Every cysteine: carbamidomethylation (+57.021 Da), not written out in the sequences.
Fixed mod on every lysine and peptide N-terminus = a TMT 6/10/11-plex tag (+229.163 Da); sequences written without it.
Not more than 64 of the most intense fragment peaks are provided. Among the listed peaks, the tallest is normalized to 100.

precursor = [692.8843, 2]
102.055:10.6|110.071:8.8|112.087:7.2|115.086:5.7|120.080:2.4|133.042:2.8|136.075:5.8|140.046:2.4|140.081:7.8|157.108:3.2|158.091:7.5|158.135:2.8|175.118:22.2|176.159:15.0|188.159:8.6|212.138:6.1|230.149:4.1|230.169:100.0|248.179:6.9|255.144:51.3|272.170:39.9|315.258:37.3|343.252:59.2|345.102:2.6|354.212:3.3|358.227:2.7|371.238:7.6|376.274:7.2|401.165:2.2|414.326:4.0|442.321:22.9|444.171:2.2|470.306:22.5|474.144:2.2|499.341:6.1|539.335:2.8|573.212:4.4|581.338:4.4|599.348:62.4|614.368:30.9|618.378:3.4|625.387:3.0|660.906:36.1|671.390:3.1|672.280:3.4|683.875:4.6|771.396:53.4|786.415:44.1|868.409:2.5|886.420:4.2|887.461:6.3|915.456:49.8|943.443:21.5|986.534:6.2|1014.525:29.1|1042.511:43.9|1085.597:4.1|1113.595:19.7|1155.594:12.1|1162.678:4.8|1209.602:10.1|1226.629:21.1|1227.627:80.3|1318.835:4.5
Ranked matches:
* IVGDGDEVVPR, 99%
Modifications: only the fixed ones | Elemental formula: C57[13C]4H102N15[15N]O20 | Theoretical neutral mass: 1383.7561 Da | Error: -1.5 ppm | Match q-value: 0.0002 | Measured neutral mass: 1383.754 Da
Peaks accounted for: 102.055 imm E, 112.087 imm R-NH3, 157.108 y1-H2O, 158.091 y1-NH3, 175.118 y1, 230.169 cleaved tag, 255.144 y2-NH3, 272.170 y2, 315.258 a1, 343.252 b1, 345.102 GDGD internal, 354.212 y3-NH3, 371.238 y3, 401.165 GDEV internal, 414.326 a2, 442.321 b2, 470.306 y4, 499.341 b3, 581.338 y5-H2O, 599.348 y5, 614.368 b4, 671.390 b5, 683.875 precursor-H2O^2+, 771.396 y7, 786.415 b6, 868.409 y8-H2O, 886.420 y8, 887.461 a7, 915.456 b7, 943.443 y9, 986.534 a8, 1014.525 b8, 1042.511 y10, 1085.597 a9, 1113.595 b9

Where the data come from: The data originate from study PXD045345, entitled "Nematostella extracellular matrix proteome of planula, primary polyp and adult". Sample from Nematostella vectensis. Experimental condition: material: decellularized mesoglea (extracellular matrix). Digest: trypsin. Instrument for these spectra: Q Exactive.